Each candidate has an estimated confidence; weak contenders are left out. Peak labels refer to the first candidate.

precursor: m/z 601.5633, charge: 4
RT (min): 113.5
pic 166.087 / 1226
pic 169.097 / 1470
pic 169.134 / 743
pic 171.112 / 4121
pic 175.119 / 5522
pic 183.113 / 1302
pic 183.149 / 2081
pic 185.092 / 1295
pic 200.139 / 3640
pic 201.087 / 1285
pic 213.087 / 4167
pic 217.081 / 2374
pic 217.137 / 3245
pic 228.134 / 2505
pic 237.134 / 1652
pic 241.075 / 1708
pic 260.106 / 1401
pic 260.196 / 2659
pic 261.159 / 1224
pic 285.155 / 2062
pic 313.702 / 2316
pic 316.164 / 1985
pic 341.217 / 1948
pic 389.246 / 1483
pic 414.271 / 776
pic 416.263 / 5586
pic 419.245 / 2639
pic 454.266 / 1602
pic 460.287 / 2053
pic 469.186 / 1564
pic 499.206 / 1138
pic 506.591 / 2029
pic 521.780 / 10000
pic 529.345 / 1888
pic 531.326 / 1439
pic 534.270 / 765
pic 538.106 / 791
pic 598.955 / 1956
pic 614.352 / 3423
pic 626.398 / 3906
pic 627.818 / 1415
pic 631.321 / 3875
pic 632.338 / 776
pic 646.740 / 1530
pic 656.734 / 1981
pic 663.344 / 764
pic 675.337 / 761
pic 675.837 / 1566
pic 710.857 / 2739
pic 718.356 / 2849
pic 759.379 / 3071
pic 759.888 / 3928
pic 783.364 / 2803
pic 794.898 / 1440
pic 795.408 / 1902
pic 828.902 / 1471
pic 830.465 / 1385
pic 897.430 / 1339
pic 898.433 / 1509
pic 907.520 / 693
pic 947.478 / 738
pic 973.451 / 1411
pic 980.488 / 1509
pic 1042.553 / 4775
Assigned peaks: b2 171.11, y2 260.20, b3 285.16, LNL internal 341.22, y3 389.25, HCLD internal 469.19, y9^2 521.78, y11^2 627.82, y12^2 663.34, y15^2 828.90, y7 830.47, y16^2 897.43, y9 1042.55
Candidates, best first:
1. GLNLLVHCLDAPDPDAVRDEIK - 90%
Modified residues: none
Elemental formula: C104H171N29O34S
Precursor error: -1.0 ppm
Backbone bonds with an ion: 10 of 21
Source protein: PH adaption potassium efflux system protein PhaE (phaE, Q5LPF2)
Protein's organism: Ruegeria pomeroyi
Neutral mass: 2402.224 Da
Residues whose order the peaks leave open: G1-L2, L4-V6, C8-D10, P12-D13, P14-D15, A16-D19, I21-K22

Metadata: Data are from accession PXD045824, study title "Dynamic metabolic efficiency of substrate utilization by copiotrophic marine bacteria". Species listed for the study: Alteromonas macleodii and Ruegeria pomeroyi DSS-3. Experimental condition: strain: DSS-3; material: cells; medium: acetate. enzyme=trypsin. For these measurements the instrument was Orbitrap Fusion.